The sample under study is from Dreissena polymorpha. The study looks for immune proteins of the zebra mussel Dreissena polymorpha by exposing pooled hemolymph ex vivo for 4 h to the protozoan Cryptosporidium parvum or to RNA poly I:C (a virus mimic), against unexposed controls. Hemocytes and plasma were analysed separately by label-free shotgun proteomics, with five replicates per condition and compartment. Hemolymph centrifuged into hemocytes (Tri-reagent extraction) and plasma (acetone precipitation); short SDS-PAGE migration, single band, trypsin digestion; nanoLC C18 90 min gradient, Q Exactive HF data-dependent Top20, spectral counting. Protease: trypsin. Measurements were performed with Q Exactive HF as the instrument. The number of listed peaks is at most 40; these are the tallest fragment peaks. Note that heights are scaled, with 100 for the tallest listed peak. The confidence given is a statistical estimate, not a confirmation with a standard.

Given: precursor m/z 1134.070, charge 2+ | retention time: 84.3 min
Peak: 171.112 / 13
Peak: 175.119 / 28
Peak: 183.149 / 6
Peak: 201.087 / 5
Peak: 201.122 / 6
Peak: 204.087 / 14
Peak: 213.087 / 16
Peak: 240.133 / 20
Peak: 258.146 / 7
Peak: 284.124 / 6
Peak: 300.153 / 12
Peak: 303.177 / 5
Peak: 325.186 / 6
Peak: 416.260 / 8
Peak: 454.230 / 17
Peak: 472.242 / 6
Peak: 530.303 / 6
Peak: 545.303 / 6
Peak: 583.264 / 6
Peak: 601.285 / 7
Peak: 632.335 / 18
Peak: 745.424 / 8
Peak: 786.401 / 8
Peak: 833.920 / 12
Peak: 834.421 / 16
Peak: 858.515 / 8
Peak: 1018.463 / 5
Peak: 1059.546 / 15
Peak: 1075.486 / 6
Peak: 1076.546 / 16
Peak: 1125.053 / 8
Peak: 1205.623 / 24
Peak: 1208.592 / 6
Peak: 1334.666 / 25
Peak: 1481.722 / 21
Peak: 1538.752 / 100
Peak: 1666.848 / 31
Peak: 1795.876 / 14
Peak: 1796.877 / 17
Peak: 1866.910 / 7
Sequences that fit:
  GLETAEKGFEEW[+31.9898]LLSELQR 90%
PTMs: dioxidation on W12; Molecular formula: C100H155N25O35; Calculated mass: 2266.1117 Da; Matched intensity: 84%; Backbone bonds with an ion: 16 of 18; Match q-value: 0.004; From protein: F-actin cross-linking protein (DPMN_090261, A0A9D4KXE1); Location: 369-387; Precursor neutral mass: 2266.125 Da
Peak identities: 171.112 [b2], 175.119 [y1], 201.087 [AE internal], 201.122 [LS internal], 240.133 [EK-H2O internal], 258.146 [EK internal], 300.153 [b3], 303.177 [y2], 416.260 [y3], 454.230 [b5-H2O], 472.242 [b5], 545.303 [y4], 583.264 [b6-H2O], 601.285 [b6], 632.335 [y5], 745.424 [y6], 786.401 [b8], 833.920 [y13 2+], 834.421 [y13 2+ iso1], 858.515 [y7], 1059.546 [y8-NH3], 1125.053 [prec-H2O 2+], 1205.623 [y9], 1334.666 [y10], 1481.722 [y11], 1538.752 [y12], 1666.848 [y13], 1795.876 [y14], 1796.877 [y14 iso1], 1866.910 [y15]